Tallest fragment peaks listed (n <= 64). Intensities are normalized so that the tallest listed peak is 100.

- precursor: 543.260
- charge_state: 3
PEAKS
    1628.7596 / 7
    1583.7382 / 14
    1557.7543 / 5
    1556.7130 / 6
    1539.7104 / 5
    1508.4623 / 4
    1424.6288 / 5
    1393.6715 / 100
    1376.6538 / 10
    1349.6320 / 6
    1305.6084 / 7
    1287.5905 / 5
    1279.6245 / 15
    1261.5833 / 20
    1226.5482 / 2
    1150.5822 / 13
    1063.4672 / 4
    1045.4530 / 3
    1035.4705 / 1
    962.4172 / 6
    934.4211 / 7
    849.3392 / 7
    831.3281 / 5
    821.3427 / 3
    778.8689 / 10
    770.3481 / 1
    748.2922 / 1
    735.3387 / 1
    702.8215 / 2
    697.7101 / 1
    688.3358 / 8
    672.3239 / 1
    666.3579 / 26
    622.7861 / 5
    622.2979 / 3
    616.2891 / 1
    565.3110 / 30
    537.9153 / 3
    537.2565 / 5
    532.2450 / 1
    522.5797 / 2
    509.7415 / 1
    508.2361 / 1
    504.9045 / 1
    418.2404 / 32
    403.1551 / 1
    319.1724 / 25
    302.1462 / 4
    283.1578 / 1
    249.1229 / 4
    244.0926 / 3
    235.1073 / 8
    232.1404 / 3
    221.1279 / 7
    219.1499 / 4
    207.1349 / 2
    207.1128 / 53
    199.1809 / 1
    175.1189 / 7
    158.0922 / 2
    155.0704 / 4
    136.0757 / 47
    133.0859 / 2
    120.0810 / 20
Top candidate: AYNETFTLTFVSGR with a sodium ion in place of a proton (+21.982 Da); the site is not settled - good, 90%
Annotated peaks:
m/z 120.0810: immonium F
m/z 136.0757: immonium Y
m/z 158.0922: y(1)-NH3
m/z 175.1189: y(1)
m/z 207.1128: a(2)
m/z 221.1279: int TF-CO
m/z 232.1404: y(2)
m/z 235.1073: b(2)
m/z 249.1229: int TF
m/z 283.1578: y(5)^2+
m/z 302.1462: y(3)-NH3
m/z 319.1724: y(3)
m/z 418.2404: y(4)
m/z 537.2565: precursor-H2O^3+
m/z 565.3110: y(5)
m/z 666.3579: y(6)
m/z 688.3358: y(12)-H2O^2+
m/z 748.2922: b(6)
m/z 778.8689: y(13)^2+
m/z 821.3427: a(7)
m/z 831.3281: b(7)-H2O
m/z 849.3392: b(7)
m/z 934.4211: a(8)
m/z 962.4172: b(8)
m/z 1035.4705: a(9)
m/z 1045.4530: b(9)-H2O
m/z 1063.4672: b(9)
m/z 1279.6245: y(11)
m/z 1376.6538: y(12)-NH3
m/z 1393.6715: y(12)
m/z 1539.7104: y(13)-NH3

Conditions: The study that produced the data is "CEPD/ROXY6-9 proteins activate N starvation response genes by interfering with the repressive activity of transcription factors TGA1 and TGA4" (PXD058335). The origin of the sample is Arabidopsis thaliana. Recorded for this sample: strain: Col-0; material: root; treatment: biotin 150 µM, 1 h; extract: streptavidin pull-down of biotinylated proteins. enzyme=trypsin. The instrument in this experiment was Q Exactive HF. Multiply charged fragments may be listed at their singly charged m/z, since the data were charge-deconvoluted.